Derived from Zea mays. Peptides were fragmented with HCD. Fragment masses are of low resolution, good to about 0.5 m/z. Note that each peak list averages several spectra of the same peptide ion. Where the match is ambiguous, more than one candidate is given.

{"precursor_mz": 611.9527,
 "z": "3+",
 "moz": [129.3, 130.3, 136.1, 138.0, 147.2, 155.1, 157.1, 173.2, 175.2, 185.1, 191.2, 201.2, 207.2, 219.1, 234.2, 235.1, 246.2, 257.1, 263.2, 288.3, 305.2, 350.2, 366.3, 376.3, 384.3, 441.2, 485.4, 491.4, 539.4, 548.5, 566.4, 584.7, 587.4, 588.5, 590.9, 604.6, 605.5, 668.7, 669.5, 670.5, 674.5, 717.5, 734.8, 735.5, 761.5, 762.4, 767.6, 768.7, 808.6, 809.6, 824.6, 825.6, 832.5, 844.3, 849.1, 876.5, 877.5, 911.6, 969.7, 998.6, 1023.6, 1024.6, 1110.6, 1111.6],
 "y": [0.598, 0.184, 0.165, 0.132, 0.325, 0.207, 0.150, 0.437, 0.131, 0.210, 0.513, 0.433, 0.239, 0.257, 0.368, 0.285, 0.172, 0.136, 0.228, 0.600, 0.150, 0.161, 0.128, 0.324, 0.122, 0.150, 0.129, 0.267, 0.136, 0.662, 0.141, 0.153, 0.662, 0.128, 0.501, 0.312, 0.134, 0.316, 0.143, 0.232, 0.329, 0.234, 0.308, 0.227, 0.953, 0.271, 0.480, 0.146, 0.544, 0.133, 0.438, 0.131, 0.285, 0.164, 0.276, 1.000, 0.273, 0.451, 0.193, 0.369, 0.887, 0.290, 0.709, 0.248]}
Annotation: 147.2 -> y1 +K; 234.2 -> y2 +S; 305.2 -> y3 +A; 376.3 -> y4 +A; 491.4 -> y5 +D; 246.2 -> y5++; 604.6 -> y6 +I; 717.5 -> y7 +L; 832.5 -> y8 +D; 969.7 -> y9 +H; 485.4 -> y9++; 734.8 -> y13++; 808.6 -> y14++ +F; 539.4 -> y14+++; 219.1 -> b2 +M[+15.9949]A; 366.3 -> b3 +F; 129.3 -> y1-H2O; 201.2 -> b2-H2O; 191.2 -> a2; 844.3 -> y15++ or b15++; 605.5 -> y6 isotope
Candidate sequences: {"M[+15.9949]AFDQQQHDLIDAASK": 0.99}
Molecular formula: C77H120N22O28S